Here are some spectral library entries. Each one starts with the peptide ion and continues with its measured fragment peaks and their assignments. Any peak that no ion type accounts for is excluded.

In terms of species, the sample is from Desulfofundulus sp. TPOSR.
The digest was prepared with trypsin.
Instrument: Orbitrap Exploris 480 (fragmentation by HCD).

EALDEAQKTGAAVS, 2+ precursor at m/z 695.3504
143.119	26	internal AV-CO
171.114	22	internal AV
173.093	41	a(2)
183.078	24	b(2)-H2O
201.088	100	b(2)
205.120	48	y(2)
229.120	29	internal LD
245.080	24	internal DE
296.163	20	b(3)-H2O
301.153	20	internal TGAA
358.211	26	internal QKT
411.192	33	b(4)-H2O
513.254	23	b(10)-H2O++
548.769	18	b(11)-H2O++
557.774	24	b(11)++
611.272	23	b(6)-H2O
633.362	36	y(7)
761.425	22	y(8)
832.462	35	y(9)
1076.530	36	y(11)
1096.539	19	b(11)-H2O
1114.538	24	b(11)
1167.571	20	b(12)-H2O
1168.584	24	b(12)-H2O iso1
1185.584	68	b(12)
Estimated probability: 99%

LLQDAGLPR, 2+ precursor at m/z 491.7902
101.072	23	imm Q
175.121	42	y(1)
199.182	51	a(2)
227.177	19	b(2)
244.095	20	internal DAG
272.175	29	y(2)
369.701	33	y(7)-H2O++
442.280	28	y(4)
513.317	40	y(5)
628.346	60	y(6)
756.402	100	y(7)
869.482	24	y(8)
Estimated probability: 99%

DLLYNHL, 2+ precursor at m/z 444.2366
110.072	9	imm H
132.103	2	y(1)
136.077	3	imm Y
201.124	100	a(2)
224.115	2	internal NH-CO
229.119	26	b(2)
251.152	2	y(2)-H2O
252.110	6	internal NH
269.162	26	y(2)
366.181	4	y(3)-NH3
383.205	12	y(3)
415.175	9	internal YNH
528.261	10	y(4)-H2O
529.246	10	y(4)-NH3
546.270	28	y(4)
642.329	6	y(5)-NH3
659.355	33	y(5)
Estimated probability: 99%

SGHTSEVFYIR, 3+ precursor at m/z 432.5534
102.056	9	imm E
110.072	16	imm H
120.081	100	imm F
136.076	37	imm Y
157.109	14	y(1)-H2O
175.119	29	y(1)
271.177	9	y(2)-NH3
282.121	11	b(3)
288.205	32	y(2)
451.269	82	y(3)
452.191	11	b(5)-H2O
470.202	11	b(5)
581.227	22	b(6)-H2O
598.337	90	y(4)
680.298	9	b(7)-H2O
698.315	17	b(7)
Estimated probability: 99%

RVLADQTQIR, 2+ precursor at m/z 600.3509
101.072	6	imm Q
112.088	6	imm R-NH3
157.109	9	y(1)-H2O
175.120	29	y(1)
271.178	5	y(2)-NH3
440.303	6	b(4)
538.304	6	b(5)-NH3
555.328	53	b(5)
591.835	100	precursor-NH3++
645.371	51	y(5)
683.388	9	b(6)
760.400	7	y(6)
784.435	6	b(7)
831.438	7	y(7)
912.494	20	b(8)
944.517	14	y(8)
1025.580	13	b(9)
1043.582	13	y(9)
Estimated probability: 99%

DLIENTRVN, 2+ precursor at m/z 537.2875
102.056	3	imm E
133.062	6	y(1)
201.125	71	a(2)
215.140	7	internal IE-CO
229.120	47	b(2)
243.136	8	internal IE
342.205	7	b(3)
388.232	4	y(3)
423.230	4	y(7)++
489.280	9	y(4)
501.243	4	internal ENTR
586.298	10	y(5)-NH3
603.324	49	y(5)
714.358	9	y(6)-H2O
715.342	24	y(6)-NH3
732.368	100	y(6)
828.426	13	y(7)-NH3
842.440	5	b(7)
845.453	43	y(7)
Estimated probability: 99%